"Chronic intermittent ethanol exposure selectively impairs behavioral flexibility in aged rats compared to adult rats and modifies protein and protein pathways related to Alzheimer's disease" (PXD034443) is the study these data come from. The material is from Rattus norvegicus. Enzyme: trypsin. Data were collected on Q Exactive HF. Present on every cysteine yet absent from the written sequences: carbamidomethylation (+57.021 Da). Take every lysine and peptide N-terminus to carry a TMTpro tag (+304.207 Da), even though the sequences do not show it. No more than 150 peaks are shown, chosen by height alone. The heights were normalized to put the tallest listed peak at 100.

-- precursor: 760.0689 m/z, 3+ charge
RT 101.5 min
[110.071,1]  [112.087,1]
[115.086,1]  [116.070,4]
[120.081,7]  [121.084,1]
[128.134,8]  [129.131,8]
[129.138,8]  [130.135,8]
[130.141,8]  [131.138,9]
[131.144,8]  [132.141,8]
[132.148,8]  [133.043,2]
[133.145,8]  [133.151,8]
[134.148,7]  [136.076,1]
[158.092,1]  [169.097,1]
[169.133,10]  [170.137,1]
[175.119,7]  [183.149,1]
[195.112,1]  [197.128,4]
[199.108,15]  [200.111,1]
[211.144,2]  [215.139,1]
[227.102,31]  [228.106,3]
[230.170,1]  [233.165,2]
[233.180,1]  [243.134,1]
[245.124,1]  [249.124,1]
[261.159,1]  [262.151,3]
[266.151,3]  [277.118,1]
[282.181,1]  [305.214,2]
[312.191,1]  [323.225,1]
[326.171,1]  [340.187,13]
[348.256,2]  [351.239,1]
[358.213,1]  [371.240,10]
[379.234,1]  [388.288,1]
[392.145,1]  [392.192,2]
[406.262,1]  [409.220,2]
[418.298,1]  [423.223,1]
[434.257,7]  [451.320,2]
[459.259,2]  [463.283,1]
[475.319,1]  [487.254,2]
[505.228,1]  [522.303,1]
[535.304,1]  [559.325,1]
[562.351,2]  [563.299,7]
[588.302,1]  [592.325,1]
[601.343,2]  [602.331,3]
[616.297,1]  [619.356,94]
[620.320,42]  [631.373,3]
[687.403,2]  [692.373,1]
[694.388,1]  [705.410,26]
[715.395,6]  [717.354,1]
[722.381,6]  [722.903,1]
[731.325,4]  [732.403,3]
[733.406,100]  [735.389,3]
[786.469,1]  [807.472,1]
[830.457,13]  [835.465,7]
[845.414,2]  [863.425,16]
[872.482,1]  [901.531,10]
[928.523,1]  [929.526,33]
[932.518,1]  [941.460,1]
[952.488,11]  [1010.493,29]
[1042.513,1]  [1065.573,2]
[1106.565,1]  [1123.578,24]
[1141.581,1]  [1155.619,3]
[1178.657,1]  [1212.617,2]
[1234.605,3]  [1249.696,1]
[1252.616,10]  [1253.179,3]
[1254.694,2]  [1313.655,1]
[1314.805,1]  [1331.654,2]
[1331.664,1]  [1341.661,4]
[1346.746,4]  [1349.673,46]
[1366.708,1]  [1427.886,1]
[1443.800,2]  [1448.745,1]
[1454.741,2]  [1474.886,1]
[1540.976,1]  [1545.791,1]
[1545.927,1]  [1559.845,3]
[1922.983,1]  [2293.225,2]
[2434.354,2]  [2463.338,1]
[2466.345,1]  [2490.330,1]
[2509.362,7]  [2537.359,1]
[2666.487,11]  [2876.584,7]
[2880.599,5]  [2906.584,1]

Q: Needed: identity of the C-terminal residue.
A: R, arginine.

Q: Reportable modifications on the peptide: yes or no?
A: Negative.

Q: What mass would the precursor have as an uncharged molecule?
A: Computed: 2277.185 Da. Method: (m/z − 1.00728) × 3.

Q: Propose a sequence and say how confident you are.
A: EEGLPVPELFEDPLFSR (prob. 99%)

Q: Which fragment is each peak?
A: 733.41 (b4), 619.36 (y5), 1349.67 (y11), 620.32 (b3), 929.53 (b6), 227.10 (internal PE), 1010.49 (y8), 705.41 (a4), 1123.58 (y9), 863.43 (y7), 199.11 (internal PE-CO), 830.46 (b5), 340.19 (internal PEL), 901.53 (a6), 169.13 (internal PV-CO), 1252.62 (y10), 131.14 (reporter), 132.14 (reporter), 128.13 (reporter), 133.15 (reporter), 129.13 (reporter), 132.15 (reporter), 129.14 (reporter), 130.14 (reporter), 131.14 (reporter), 130.14 (reporter), 133.15 (reporter), 134.15 (reporter), 120.08 (Imm-F), 175.12 (y1), 434.26 (b1), 563.30 (b2), 715.40 (b4-H2O), 731.33 (internal PELFED), 197.13 (internal PV), 602.33 (y5-NH3), 262.15 (y2), 228.11 (internal PE iso1), 1234.61 (y10-H2O), 1155.62 (b8), 409.22 (y3), 233.17 (internal LF-CO), 305.21 (cleaved tag), 211.14 (internal LP), 392.19 (y3-NH3), 487.25 (internal PELF), 601.34 (y5-H2O), 845.41 (y7-H2O), 183.15 (internal LP-CO), 261.16 (internal LF), 392.15 (internal FED), 616.30 (internal PELFE), 158.09 (y1-NH3), 358.21 (internal PLF), 215.14 (internal EL-CO), 1448.75 (y12), 1331.66 (y11-H2O), 423.22 (internal PVPE), 200.11 (internal PE-CO iso1), 535.30 (a2), 1545.79 (y13), 522.30 (y4), 406.26 (a1), 277.12 (internal FE), 717.35 (y6-NH3), 243.13 (internal EL), 505.23 (internal LFED), 112.09 (Imm-R-NH3), 245.12 (y2-NH3), 326.17 (internal VPE), 170.14 (internal PV-CO iso1), 249.12 (internal FE-CO), 121.08 (Imm-F iso1), 592.33 (a3)

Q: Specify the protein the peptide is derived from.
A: Peroxisomal carnitine O-octanoyltransferase (Crot, P11466), residues 516 to 532.